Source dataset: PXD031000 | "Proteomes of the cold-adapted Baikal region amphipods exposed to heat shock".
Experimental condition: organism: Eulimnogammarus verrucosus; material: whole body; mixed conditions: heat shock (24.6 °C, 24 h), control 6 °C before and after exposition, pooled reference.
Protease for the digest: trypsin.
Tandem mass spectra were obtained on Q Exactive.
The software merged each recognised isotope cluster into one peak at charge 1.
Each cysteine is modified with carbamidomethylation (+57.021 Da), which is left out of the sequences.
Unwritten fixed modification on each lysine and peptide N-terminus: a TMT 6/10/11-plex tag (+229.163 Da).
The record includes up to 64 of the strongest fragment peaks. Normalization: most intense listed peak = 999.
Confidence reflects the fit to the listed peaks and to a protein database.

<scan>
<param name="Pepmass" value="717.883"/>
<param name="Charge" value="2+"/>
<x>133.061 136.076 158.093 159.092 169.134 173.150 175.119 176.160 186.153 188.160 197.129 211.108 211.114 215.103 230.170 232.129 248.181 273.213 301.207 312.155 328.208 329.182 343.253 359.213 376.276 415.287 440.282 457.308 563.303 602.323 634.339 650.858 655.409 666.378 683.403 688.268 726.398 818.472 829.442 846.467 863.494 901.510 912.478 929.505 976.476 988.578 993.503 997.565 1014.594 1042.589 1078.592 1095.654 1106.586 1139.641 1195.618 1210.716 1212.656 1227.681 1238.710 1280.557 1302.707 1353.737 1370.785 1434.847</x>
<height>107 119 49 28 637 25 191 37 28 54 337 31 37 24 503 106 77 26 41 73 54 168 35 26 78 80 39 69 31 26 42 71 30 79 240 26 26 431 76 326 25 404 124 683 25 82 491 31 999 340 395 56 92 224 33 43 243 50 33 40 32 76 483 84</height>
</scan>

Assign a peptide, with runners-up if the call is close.
ARPEYM[+15.9949]IPVN [near certain]

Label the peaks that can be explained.
133.061 → y1 +N
232.129 → y2 +V
329.182 → y3 +P
301.207 → b1 +A
457.308 → b2 +R
683.403 → b4 +PE
846.467 → b5 +Y
993.503 → b6 +M[+15.9949]
1106.586 → b7 +I
602.323 → b8++ +P
1302.707 → b9 +V
215.103 → y2-NH3
312.155 → y3-NH3
440.282 → b2-NH3
666.378 → b4-NH3
829.442 → b5-NH3
929.505 → b6-CH4SO
976.476 → b6-NH3
1042.589 → b7-CH4SO
1139.641 → b8-CH4SO
1238.710 → b9-CH4SO
273.213 → a1
655.409 → a4
818.472 → a5
1078.592 → a7
136.076 → Y immonium
230.170 → intact tag

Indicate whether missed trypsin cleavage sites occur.
Zero missed sites.

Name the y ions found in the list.
y1, y2 and y3.

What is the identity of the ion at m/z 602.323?
That's b8++ at m/z 602.323, in other words the first 8 residues (ARPEYMIP), charge 2+.

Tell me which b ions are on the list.
b1, b2, b4, b5, b6, b7, b8 and b9.